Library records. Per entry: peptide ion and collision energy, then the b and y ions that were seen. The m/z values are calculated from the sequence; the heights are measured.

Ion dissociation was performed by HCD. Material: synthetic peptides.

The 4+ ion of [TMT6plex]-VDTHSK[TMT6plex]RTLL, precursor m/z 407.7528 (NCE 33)
132.102   6% = y1
245.186   1% = y2
329.239   11% = b1
341.690   4% = b4(2+)
361.899   29% = y7(3+)
395.582   28% = y8(3+)
428.259   1% = b7(3+)
430.300   9% = y5(2+)
444.266   91% = b2
461.942   2% = b8(3+)
473.816   100% = y6(2+)
499.637   5% = b9(3+)
502.335   2% = y4
542.345   25% = y7(2+)
545.313   17% = b3
592.869   2% = y8(2+)
650.383   4% = y9(2+)

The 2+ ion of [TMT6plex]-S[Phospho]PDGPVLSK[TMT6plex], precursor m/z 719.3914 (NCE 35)
376.276   28% = y1
386.760   2% = y5(2+)
397.169   77% = b1
463.308   45% = y2
521.311   5% = y8(2+)
576.392   32% = y3
609.248   46% = b3
666.270   9% = b4
675.460   5% = y4
772.513   21% = y5
829.534   100% = y6
862.391   3% = b6
944.561   7% = y7
975.475   3% = b7
1041.614   54% = y8

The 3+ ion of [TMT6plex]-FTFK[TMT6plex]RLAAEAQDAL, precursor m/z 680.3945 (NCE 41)
132.102   70% = y1
203.139   35% = y2
377.239   57% = b1
478.286   22% = b2
491.810   32% = b4(2+)
569.860   16% = b5(2+)
625.355   8% = b3
661.921   19% = b7(2+)
697.440   19% = b8(2+)
761.961   100% = b9(2+)
781.449   5% = y12(2+)
797.479   43% = b10(2+)
831.972   14% = y13(2+)
861.509   27% = b11(2+)
919.022   81% = b12(2+)
1057.564   8% = y10

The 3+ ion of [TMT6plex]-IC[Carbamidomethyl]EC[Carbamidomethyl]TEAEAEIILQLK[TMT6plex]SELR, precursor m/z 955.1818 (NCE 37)
175.119   63% = y1
288.203   100% = y2
343.254   75% = b1
417.246   11% = y3
431.271   5% = y5(2+)
487.813   12% = y6(2+)
503.285   24% = b2
504.278   37% = y4
551.843   17% = y7(2+)
608.385   28% = y8(2+)
632.328   49% = b3
664.927   25% = y9(2+)
721.469   27% = y10(2+)
785.990   9% = y11(2+)
792.358   33% = b4
821.509   26% = y12(2+)
861.536   29% = y5
886.030   7% = y13(2+)
893.406   29% = b5
921.549   15% = y14(2+)
974.620   30% = y6
986.070   5% = y15(2+)
1022.448   56% = b6
1036.594   5% = y16(2+)
1093.486   34% = b7
1102.678   39% = y7
1116.609   7% = y17(2+)
1181.130   12% = y18(2+)
1215.762   49% = y8
1222.528   34% = b8
1224.150   3% = b17(2+)
1261.146   15% = y19(2+)
1288.671   8% = b18(2+)
1293.565   12% = b9
1328.846   34% = y9
1345.213   11% = b19(2+)
1422.608   33% = b10
1441.930   10% = y10
1535.692   10% = b11
1570.973   5% = y11
1642.010   5% = y12

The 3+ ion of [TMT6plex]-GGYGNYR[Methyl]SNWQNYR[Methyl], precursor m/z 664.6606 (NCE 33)
189.135   97% = y1
287.192   9% = b1
344.213   10% = b2
352.198   18% = y2
466.241   22% = y3
506.264   12% = b7(2+)
507.276   28% = b3
564.298   21% = b4
576.289   8% = y8(2+)
594.299   32% = y4
606.802   42% = b9(2+)
657.821   8% = y9(2+)
678.341   91% = b5
699.841   30% = b10(2+)
763.871   35% = b11(2+)
780.379   21% = y5
820.892   62% = b12(2+)
841.404   37% = b6
894.422   26% = y6
902.424   21% = b13(2+)
981.454   100% = y7

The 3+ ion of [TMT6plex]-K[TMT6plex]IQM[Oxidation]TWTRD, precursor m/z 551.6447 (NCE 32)
294.218   50% = b1(2+)
350.760   50% = b2(2+)
414.789   100% = b3(2+)
577.273   100% = y4

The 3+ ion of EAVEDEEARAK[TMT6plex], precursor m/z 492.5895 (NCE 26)
201.087   7% = b2
300.155   2% = b3
302.211   1% = y3(2+)
337.729   7% = y4(2+)
376.276   2% = y1
402.250   8% = y5(2+)
447.313   1% = y2
466.772   14% = y6(2+)
524.285   67% = y7(2+)
588.807   100% = y8(2+)
638.341   37% = y9(2+)
673.859   5% = y10(2+)

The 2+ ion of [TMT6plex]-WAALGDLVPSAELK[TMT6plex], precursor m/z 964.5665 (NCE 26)
376.276   16% = y1
416.250   14% = b1
487.287   15% = b2
489.360   13% = y2
558.324   20% = b3
618.402   5% = y3
671.408   28% = b4
689.440   2% = y4
728.429   7% = b5
776.472   2% = y5
843.456   39% = b6
873.524   100% = y6
956.540   24% = b7
972.593   15% = y7
1055.609   80% = b8
1085.677   29% = y8
1152.661   1% = b9
1200.704   7% = y9
1239.693   2% = b10
1257.725   25% = y10
1310.731   2% = b11
1370.809   12% = y11
1439.773   6% = b12
1441.846   10% = y12
1512.883   9% = y13
1552.857   6% = b13

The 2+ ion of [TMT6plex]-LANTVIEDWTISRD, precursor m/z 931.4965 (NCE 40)
290.146   7% = y2
343.254   71% = b1
377.178   10% = y3
414.291   38% = b2
490.262   10% = y4
528.334   33% = b3
591.310   7% = y5
629.382   43% = b4
728.450   39% = b5
760.373   7% = y13(2+)
777.389   100% = y6
841.534   18% = b6
864.978   2% = b13(2+)
892.416   14% = y7
970.577   10% = b7
1021.458   5% = y8
1085.604   28% = b8
1134.543   6% = y9
1233.611   5% = y10
1334.659   5% = y11
1372.731   2% = b10
1448.702   3% = y12
1519.739   8% = y13